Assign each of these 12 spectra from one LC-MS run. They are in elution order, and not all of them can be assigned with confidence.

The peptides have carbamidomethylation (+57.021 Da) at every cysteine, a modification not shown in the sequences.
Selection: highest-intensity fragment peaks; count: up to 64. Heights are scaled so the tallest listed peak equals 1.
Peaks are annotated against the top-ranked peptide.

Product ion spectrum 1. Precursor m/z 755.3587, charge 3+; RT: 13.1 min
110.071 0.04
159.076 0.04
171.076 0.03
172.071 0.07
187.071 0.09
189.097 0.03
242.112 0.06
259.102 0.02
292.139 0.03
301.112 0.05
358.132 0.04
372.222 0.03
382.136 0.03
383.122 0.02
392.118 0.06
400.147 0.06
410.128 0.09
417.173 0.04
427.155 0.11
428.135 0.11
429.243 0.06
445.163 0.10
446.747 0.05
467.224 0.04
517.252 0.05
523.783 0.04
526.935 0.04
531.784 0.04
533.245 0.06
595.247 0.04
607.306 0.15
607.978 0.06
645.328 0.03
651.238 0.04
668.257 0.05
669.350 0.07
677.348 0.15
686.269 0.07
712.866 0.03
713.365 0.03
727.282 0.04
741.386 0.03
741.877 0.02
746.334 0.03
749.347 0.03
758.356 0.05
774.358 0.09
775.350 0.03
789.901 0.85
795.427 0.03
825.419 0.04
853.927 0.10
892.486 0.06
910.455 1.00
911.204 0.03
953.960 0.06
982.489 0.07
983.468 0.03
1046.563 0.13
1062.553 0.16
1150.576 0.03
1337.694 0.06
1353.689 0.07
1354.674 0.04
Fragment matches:
mz,ion
372.222,y4
429.243,y5 +G
795.427,y9
892.486,y10 +P
446.747,y10++
1046.563,y12 +PG
523.783,y12++
1353.689,y15 +P[Oxidation]GH
677.348,y15++
712.866,y16++ +A
741.386,y17++ +G
789.901,y18++ +P
825.419,y19++ +A
853.927,y20++ +G
910.455,y21++ +P[Oxidation]
953.960,y22++ +S
982.489,y23++ +G
187.071,b2 +GE
301.112,b3 +N
358.132,b4 +G
445.163,b5 +S
686.269,b8 +P[Oxidation]GA
427.155,b5-H2O
428.135,b5-NH3
668.257,b8-H2O
159.076,a2
417.173,a5
749.347,parent-H2O+++
171.076,internal-P[Oxidation]G
172.071,internal-NG
242.112,internal-P[Oxidation]GA
259.102,internal-NGS
292.139,internal-GHP
467.224,internal-P[Oxidation]GAPGA
533.245,internal-PGAP[Oxidation]GH
110.071,imm. H
713.365,y16++ isotope
Shortlist:
- GENGSP[Oxidation]GAPGAP[Oxidation]GHPGPP[Oxidation]GPVGPAGK (prob. 35%)
- GENGSP[Oxidation]GAPGAPGHP[Oxidation]GPP[Oxidation]GPVGPAGK (prob. 30%)
Localization is not certain.

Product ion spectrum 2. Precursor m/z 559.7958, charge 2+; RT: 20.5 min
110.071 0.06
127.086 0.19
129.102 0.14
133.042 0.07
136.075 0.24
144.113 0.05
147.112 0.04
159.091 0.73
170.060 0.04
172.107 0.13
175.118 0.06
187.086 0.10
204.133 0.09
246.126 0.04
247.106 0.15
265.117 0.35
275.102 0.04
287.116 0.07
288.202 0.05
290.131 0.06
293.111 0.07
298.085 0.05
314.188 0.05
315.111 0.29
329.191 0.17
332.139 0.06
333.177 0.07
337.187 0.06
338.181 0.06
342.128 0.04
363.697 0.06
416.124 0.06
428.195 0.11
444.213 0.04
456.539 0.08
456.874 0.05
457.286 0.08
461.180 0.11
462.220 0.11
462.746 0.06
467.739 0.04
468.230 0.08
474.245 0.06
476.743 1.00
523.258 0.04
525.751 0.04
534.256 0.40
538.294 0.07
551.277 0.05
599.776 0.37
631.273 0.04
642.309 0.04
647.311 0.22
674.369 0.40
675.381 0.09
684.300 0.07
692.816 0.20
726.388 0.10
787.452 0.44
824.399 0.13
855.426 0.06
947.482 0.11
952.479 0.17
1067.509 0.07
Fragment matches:
mz,ion
147.112,y1 +K
204.133,y2 +G
333.177,y3 +E
462.220,y4 +E
674.369,y6 +IV
787.452,y7 +I
947.482,y8 +C
474.245,y8++
332.139,b2 +K[Carbamyl]C
329.191,b5++ +IIV
129.102,y1-H2O
315.111,b2-NH3
428.195,b3-NH3
144.113,a1
551.277,parent-NH3++
133.042,imm. C(cam)
Shortlist:
- K[Carbamyl]CIIVEEGK (prob. 85%)
Calculated mass: 1117.5801 Da | Residues the ladder does not order: I4-V5

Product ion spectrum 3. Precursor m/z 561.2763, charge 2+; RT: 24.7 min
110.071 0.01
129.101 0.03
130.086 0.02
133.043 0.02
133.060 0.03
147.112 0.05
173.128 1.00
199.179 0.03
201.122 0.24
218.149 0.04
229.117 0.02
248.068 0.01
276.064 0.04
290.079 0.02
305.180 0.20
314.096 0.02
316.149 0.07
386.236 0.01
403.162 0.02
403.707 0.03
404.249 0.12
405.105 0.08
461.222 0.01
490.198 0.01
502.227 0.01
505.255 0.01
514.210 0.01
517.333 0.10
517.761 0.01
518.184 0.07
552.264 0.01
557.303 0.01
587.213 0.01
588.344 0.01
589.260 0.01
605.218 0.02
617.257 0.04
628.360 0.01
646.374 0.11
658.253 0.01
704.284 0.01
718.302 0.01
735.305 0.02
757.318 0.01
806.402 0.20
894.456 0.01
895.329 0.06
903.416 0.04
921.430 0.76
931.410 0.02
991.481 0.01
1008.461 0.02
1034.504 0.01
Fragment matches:
mz,ion
147.112,y1 +K
218.149,y2 +A
305.180,y3 +S
404.249,y4 +V
517.333,y5 +I
646.374,y6 +E
806.402,y7 +C
403.707,y7++
921.430,y8 +D
461.222,y8++
1034.504,y9 +L
517.761,y9++
201.122,b2 +SL
316.149,b3 +D
605.218,b5 +CE
718.302,b6 +I
129.101,y1-H2O
130.086,y1-NH3
386.236,y4-H2O
628.360,y6-H2O
903.416,y8-H2O
587.213,b5-H2O
173.128,a2
552.264,parent-H2O++
229.117,internal-LD
248.068,internal-DC-CO
276.064,internal-DC
290.079,internal-CE
403.162,internal-CEI
405.105,internal-DCE
502.227,internal-CEIV
133.043,imm. C(cam)
Shortlist:
- SLDCEIVSAK (prob. 99%)
Calculated mass: 1120.5434 Da | Residues the ladder does not order: none

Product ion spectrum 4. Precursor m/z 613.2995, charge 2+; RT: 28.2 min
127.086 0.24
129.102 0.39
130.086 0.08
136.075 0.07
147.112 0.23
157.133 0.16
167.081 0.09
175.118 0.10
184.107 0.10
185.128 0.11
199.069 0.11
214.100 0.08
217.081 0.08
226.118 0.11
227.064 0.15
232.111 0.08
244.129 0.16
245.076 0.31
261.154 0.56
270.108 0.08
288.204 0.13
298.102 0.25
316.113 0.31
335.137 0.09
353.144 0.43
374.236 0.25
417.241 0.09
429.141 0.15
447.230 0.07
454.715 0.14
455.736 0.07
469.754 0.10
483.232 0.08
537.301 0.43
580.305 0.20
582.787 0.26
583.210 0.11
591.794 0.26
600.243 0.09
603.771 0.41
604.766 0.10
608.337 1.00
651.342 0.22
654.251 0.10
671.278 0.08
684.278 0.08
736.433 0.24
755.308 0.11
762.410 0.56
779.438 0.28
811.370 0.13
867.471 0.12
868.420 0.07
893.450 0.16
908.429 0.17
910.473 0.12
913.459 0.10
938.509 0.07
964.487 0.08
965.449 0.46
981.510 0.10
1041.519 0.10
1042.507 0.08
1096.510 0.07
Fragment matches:
mz,ion
147.112,y1 +K
261.154,y2 +N
374.236,y3 +I
537.301,y4 +Y
608.337,y5 +A
779.438,y6 +K[Carbamyl]
910.473,y7 +M
455.736,y7++
981.510,y8 +A
245.076,b2 +ED
316.113,b3 +A
129.102,y1-H2O
130.086,y1-NH3
244.129,y2-NH3
762.410,y6-NH3
893.450,y7-NH3
447.230,y7-NH3++
964.487,y8-NH3
227.064,b2-H2O
298.102,b3-H2O
429.141,b4-H2O
600.243,b5-H2O
671.278,b6-H2O
217.081,a2
136.075,imm. Y
Shortlist:
- EDAMK[Carbamyl]AYINK (prob. 90%)
Calculated mass: 1224.5809 Da | Residues the ladder does not order: E1-D2

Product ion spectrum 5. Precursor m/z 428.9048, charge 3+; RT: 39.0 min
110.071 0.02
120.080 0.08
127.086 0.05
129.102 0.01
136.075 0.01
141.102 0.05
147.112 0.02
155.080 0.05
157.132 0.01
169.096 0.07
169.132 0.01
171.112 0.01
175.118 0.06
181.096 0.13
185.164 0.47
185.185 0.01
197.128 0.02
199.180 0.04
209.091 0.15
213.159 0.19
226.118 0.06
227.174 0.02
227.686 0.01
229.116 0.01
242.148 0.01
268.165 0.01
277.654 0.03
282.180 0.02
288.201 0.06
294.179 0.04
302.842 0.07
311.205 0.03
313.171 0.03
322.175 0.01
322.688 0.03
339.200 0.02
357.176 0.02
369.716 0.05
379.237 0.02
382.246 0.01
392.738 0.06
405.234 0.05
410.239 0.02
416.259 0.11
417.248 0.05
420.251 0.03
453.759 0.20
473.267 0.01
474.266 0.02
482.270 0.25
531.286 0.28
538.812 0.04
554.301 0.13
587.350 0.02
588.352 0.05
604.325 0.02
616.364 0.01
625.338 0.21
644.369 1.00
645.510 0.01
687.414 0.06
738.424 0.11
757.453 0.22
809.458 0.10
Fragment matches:
mz,ion
175.118,y1 +R
288.201,y2 +L
417.248,y3 +E
554.301,y4 +H
277.654,y4++
625.338,y5 +A
313.171,y5++
738.424,y6 +L
369.716,y6++
809.458,y7 +A
405.234,y7++
453.759,y8++ +P
482.270,y9++ +G
538.812,y10++ +L
209.091,b2 +[Glu->pyro-Glu]-EP
322.175,b3 +L
473.267,y9-H2O++
181.096,a2
294.179,a3
226.118,internal-GPA
268.165,internal-PLG
282.180,internal-PAL
339.200,internal-LGPA
110.071,imm. H
Shortlist:
- [Glu->pyro-Glu]-EPLGPALAHELR (prob. 75%)

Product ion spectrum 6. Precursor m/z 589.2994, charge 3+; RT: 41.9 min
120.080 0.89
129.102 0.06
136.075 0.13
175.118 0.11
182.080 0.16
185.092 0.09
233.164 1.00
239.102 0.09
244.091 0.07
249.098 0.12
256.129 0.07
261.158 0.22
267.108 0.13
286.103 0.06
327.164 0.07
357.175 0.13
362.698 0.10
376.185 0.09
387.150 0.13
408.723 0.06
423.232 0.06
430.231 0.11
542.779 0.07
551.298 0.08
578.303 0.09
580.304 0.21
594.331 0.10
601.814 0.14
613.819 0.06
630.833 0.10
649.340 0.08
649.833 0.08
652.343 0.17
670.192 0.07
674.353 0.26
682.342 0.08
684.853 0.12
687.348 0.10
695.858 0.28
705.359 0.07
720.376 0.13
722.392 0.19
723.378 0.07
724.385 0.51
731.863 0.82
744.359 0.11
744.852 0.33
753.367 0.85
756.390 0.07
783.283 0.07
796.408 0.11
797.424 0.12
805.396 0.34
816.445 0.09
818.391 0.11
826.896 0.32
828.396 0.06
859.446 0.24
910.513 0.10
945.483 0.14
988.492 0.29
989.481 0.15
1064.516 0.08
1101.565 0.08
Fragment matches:
mz,ion
175.118,y1 +R
423.232,y3 +TF
594.331,y4 +K[Carbamyl]
722.392,y5 +Q
859.446,y6 +H
430.231,y6++
988.492,y7 +E
1101.565,y8 +L
551.298,y8++
601.814,y9++ +T
652.343,y10++ +T
695.858,y11++ +S
753.367,y12++ +D
826.896,y13++ +F
261.158,b2 +LF
376.185,b3 +D
705.359,y5-NH3
542.779,y8-NH3++
687.348,y11-NH3++
744.359,y12-H2O++
744.852,y12-NH3++
818.391,y13-NH3++
233.164,a2
249.098,internal-EH-H2O
267.108,internal-EH
120.080,imm. F
Shortlist:
- LFDSTTLEHQK[Carbamyl]TFR (prob. 90%)
Calculated mass: 1764.8795 Da | Residues the ladder does not order: T12-F13

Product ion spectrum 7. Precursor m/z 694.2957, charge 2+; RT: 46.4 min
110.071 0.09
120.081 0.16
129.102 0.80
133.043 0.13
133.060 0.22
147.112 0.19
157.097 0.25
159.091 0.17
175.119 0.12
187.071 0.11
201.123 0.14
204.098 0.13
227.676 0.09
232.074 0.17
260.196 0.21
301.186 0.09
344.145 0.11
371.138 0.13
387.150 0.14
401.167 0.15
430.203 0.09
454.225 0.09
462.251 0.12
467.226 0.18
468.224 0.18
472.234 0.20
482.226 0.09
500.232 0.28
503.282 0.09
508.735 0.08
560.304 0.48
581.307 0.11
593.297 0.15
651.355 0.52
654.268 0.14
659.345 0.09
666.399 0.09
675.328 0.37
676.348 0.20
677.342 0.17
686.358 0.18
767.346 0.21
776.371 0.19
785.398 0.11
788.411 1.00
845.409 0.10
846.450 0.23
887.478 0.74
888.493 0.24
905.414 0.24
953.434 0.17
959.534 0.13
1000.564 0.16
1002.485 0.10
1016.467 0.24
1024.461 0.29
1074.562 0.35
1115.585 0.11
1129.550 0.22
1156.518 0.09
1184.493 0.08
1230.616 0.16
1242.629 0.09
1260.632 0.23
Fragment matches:
mz,ion
133.060,y1 +N
204.098,y2 +A
1156.518,y10
232.074,b2 +AC
654.268,b6
767.346,b7 +I
953.434,b8 +W
1024.461,b9 +A
1184.493,b10 +C
187.071,y2-NH3
110.071,imm. H
133.043,imm. C(cam)
159.091,imm. W
Shortlist:
- ACDLGHIWACAN (prob. 90%)
Calculated mass: 1386.5809 Da | Residues the ladder does not order: A1-C2, D3-H6

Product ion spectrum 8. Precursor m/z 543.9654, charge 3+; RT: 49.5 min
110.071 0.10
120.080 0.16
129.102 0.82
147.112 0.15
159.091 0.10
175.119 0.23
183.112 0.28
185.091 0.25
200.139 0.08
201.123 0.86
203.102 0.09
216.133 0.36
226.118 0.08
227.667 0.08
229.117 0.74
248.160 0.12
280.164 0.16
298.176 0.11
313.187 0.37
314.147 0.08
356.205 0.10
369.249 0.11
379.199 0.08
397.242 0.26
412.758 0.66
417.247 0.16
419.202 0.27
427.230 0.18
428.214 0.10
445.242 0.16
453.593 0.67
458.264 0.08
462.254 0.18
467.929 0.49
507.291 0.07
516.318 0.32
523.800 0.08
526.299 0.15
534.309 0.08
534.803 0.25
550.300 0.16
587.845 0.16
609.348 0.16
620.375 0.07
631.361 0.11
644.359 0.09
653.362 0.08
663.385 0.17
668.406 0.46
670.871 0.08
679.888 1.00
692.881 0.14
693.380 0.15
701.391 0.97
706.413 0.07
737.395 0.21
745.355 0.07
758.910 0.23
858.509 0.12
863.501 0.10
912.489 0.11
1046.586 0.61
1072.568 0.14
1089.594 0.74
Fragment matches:
mz,ion
147.112,y1 +K
248.160,y2 +T
379.199,y3 +M
550.300,y4 +K[Carbamyl]
663.385,y5 +L
863.501,y7 +SI
1089.594,y9 +PE
609.348,y10++ +K
701.391,y12++ +PS
467.929,y12+++
758.910,y13++ +D
229.117,b2 +ID
129.102,y1-H2O
1072.568,y9-NH3
692.881,y12-NH3++
419.202,b8-NH3++
201.123,a2
298.176,a3
313.187,internal-PSK
428.214,internal-DPSK
693.380,y12-NH3++ isotope
Shortlist:
- IDPSKPESILK[Carbamyl]MTK (prob. 75%)
- IDPSK[Carbamyl]PESILKMTK (prob. 10%)
Localization is not certain.

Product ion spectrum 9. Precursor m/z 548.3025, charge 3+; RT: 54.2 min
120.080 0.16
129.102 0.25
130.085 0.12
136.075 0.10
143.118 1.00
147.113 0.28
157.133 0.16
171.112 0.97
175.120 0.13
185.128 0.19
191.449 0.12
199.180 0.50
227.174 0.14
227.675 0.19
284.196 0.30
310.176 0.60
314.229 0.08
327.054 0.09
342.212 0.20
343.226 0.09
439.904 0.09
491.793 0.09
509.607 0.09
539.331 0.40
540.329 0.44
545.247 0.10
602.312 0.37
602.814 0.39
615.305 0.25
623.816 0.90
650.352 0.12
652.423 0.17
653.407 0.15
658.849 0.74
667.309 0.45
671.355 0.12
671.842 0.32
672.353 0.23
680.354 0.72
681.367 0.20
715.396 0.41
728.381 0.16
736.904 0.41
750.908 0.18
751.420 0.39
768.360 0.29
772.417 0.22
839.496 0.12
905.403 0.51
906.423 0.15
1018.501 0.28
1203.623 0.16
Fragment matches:
mz,ion
147.113,y1 +K
310.176,y2 +Y
667.309,y5 +PME
768.360,y6 +T
1018.501,y8 +IH
623.816,y10++ +GK[Carbamyl]
680.354,y11++ +I
736.904,y12++ +I
772.417,y13++ +A
171.112,b2 +VA
284.196,b3 +I
129.102,y1-H2O
130.085,y1-NH3
615.305,y10-NH3++
671.355,y11-H2O++
671.842,y11-NH3++
728.381,y12-NH3++
658.849,b12-NH3++
143.118,a2
157.133,internal-AI-CO
185.128,internal-AI
199.180,internal-II-CO
227.174,internal-II
342.212,internal-IGK[Carbamyl]
136.075,imm. Y
Shortlist:
- VAIIGK[Carbamyl]IHTPMEYK (prob. 85%)
Calculated mass: 1641.8912 Da | Residues the ladder does not order: G5-K6, I7-H8, P10-E12

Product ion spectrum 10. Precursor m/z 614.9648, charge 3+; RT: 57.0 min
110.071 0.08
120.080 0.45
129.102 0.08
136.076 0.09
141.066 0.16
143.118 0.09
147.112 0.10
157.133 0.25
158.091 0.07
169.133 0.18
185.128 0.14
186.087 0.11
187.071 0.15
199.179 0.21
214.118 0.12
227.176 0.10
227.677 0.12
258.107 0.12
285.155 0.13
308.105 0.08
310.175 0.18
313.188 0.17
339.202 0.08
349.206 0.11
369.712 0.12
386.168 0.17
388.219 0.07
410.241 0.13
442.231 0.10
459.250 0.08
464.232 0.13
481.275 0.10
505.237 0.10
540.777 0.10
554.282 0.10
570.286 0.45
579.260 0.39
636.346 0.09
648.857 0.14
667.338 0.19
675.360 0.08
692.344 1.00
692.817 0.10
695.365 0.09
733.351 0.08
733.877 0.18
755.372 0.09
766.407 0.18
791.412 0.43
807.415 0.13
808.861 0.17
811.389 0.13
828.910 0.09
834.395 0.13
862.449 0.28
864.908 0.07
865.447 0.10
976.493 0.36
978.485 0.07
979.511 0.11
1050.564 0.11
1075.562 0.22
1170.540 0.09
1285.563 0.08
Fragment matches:
mz,ion
554.282,y4
811.389,y6 +QE
1170.540,y9 +DML
1285.563,y10 +D
692.817,y11++ +V
808.861,y13++ +TM
227.176,b2 +IL
158.091,y1-NH3
199.179,a2
110.071,imm. H
Shortlist:
- ILTMVDDMLQENHQR (prob. 80%)

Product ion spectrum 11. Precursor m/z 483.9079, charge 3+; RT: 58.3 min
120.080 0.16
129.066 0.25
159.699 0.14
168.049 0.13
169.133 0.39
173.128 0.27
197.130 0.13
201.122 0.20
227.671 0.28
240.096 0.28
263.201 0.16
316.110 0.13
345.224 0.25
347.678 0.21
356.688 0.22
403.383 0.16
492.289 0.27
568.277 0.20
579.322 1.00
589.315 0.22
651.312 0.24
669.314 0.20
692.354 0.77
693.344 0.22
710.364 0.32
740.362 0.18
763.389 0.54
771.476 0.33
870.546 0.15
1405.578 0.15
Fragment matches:
mz,ion
345.224,y3 +VAR
492.289,y4 +F
579.322,y5 +S
710.364,y6 +M
669.314,b6
740.362,b7 +A
692.354,y6-H2O
693.344,y6-NH3
763.389,y7-H2O
240.096,b2-NH3
568.277,b5-H2O
651.312,b6-H2O
173.128,internal-SL-CO
201.122,internal-SL
120.080,imm. F
Shortlist:
- QQSLET[Dehydrated]AMSFVAR (prob. 35%)
- QQS[Dehydrated]LETAMSFVAR (prob. 25%)
- QQSLE[Dehydrated]TAMSFVAR (prob. 15%)
Localization is not certain.

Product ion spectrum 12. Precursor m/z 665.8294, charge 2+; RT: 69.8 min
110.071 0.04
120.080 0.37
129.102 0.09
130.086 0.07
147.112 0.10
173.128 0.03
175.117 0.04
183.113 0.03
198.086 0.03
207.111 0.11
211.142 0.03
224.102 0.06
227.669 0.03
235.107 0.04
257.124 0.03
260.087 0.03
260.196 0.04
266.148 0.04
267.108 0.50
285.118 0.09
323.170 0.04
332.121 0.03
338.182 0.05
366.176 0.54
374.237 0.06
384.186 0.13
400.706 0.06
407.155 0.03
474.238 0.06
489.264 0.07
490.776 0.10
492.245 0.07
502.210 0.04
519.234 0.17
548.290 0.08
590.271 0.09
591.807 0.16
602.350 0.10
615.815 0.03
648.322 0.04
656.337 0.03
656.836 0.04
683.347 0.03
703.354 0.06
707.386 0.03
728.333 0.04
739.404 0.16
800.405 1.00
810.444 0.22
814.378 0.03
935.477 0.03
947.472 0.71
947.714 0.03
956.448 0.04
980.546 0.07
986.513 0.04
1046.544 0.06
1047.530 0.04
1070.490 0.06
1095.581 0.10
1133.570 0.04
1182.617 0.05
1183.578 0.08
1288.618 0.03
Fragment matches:
mz,ion
175.117,y1 +R
519.234,y4 +PCS
590.271,y5 +A
703.354,y6 +L
800.405,y7 +P
400.706,y7++
947.472,y8 +F
474.238,y8++
1046.544,y9 +V
1133.570,y10 +S
615.815,y11++ +P
198.086,b2 +[Carbamyl]-GP
285.118,b3 +S
384.186,b4 +V
502.210,y4-NH3
267.108,b3-H2O
366.176,b4-H2O
257.124,a3
211.142,internal-PL
120.080,imm. F
Shortlist:
- [Carbamyl]-GPSVFPLAPCSR (prob. 90%)
Calculated mass: 1329.6500 Da | Residues the ladder does not order: P9-S11

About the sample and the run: The sample was prepared from Homo sapiens. The sample: material: colon biopsy tissue; clinical group: severe ulcerative colitis; treatment: none (no infliximab history). Cleaved with trypsin. Acquired on Orbitrap Exploris 480 with HCD.